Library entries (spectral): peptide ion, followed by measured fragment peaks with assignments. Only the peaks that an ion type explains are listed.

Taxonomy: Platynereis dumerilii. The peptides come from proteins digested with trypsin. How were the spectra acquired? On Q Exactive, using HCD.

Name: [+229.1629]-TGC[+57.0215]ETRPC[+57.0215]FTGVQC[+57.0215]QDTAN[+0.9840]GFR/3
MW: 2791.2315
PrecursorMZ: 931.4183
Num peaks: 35
112.087 4 Imm-R-NH3
120.081 12 Imm-F
158.092 8 y1-NH3
175.119 25 y1
230.170 27 whole tag
258.090 4 PC[+57.0215] internal
303.222 3 a1
305.161 5 y2-NH3
331.218 6 b1
362.181 6 y3-NH3
379.208 100 y3
467.734 4 b6++
476.225 6 y4-H2O
477.207 7 y4-NH3
494.235 20 y4
548.274 4 b3
565.274 3 y5
649.321 6 a4
666.321 20 y6
677.314 12 b4
748.846 8 b11++
781.346 4 y7
798.377 6 b12++
862.410 7 b13++
862.910 9 b13++ isotope
917.427 16 b6-NH3
925.748 5 prec-NH3+++
1058.468 4 y18++
1058.970 8 y18++ isotope
1063.966 13 b16++
1064.468 27 b16++ isotope
1069.437 4 y9
1114.491 3 b17++
1207.527 6 b19++
1454.631 3 y13
Estimated confidence: confident, 99%

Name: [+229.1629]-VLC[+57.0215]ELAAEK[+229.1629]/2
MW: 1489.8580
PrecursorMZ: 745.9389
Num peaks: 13
230.170 100 whole tag
376.276 52 y1
442.324 15 b2
487.308 5 y2-H2O
505.319 11 y2
576.357 6 y3
602.355 8 b3
647.395 6 y4
731.397 14 b4
760.479 6 y5
844.484 8 b5
889.519 5 y6
915.523 5 b6
Estimated confidence: fairly confident, 95%

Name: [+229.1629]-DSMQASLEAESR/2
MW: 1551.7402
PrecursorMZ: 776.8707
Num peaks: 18
158.092 18 y1-NH3
175.119 44 y1
230.170 98 whole tag
245.124 14 y2-NH3
262.151 75 y2
391.192 14 y3
401.203 7 ASLE internal
462.231 51 y4
591.274 34 y5
704.359 28 y6
791.390 81 y7
844.418 10 y8-H2O
862.428 100 y8
972.475 14 y9-H2O
973.459 33 y9-NH3
990.486 72 y9
1121.527 22 y10
1208.559 18 y11
Estimated confidence: fairly confident, 90%

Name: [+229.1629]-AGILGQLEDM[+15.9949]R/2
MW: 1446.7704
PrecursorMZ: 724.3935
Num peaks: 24
112.087 3 Imm-R-NH3
158.092 5 y1-NH3
175.119 22 y1
230.170 78 whole tag
258.156 70 y2-CH4SO
273.212 7 a1
301.207 12 b1
322.154 15 y2
358.228 12 b2
373.182 3 y3-CH4SO
443.319 11 a3
471.312 21 b3
584.398 13 b4
641.421 10 b5
692.393 100 prec-CH4SO++
741.482 3 a6
769.475 19 b6
800.389 8 y7-CH4SO
882.561 8 b7
913.473 10 y8-CH4SO
983.607 2 a8
1011.601 7 b8
1083.582 11 y10-CH4SO
1126.630 35 b9
Estimated confidence: confident, 99%

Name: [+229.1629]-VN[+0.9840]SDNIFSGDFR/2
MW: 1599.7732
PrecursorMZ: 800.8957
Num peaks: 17
120.081 31 Imm-F
158.093 9 y1-NH3
175.119 37 y1
230.170 100 whole tag
301.244 16 a1
305.162 12 y2-NH3
322.188 85 y2
329.239 14 b1
444.266 52 b2
646.326 9 b4
760.368 13 b5
845.462 6 a6
873.454 7 b6
955.468 19 y8
1157.521 32 y10
1272.557 12 y11
1279.603 7 b10
Estimated confidence: confident, 99%